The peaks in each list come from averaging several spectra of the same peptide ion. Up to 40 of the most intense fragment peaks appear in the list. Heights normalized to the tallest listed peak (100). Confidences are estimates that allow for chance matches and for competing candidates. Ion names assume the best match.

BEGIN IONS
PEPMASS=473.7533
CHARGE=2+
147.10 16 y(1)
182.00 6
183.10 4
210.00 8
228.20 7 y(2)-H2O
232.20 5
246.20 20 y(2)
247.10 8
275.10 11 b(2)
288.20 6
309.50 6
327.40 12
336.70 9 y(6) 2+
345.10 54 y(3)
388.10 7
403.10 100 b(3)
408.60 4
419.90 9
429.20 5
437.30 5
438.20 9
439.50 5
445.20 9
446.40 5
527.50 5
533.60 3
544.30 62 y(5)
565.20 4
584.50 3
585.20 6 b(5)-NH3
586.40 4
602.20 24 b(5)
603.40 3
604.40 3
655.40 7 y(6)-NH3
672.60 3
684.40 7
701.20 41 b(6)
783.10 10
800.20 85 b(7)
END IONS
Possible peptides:
#1 E[-18.0106]YQAQVVK - very strong, 99%
Modified residues: cyclisation to pyroglutamate on E1
Calculated monoisotopic mass: 945.4920 Da
Intensity explained: 73%
Bonds covered: 5 of 7
Source protein: Probable serine hydroxymethyltransferase, cytosolic (SPAC24C9.12c, O13972)
Protein positions: 311-318
Protein's organism: Schizosaccharomyces pombe
Residues the ladder does not order: E1-Y2, A4-Q5

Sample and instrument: In terms of species, the sample is from Schizosaccharomyces pombe. Fragmentation used: CID. Fragment masses are of low resolution, good to about 0.5 m/z.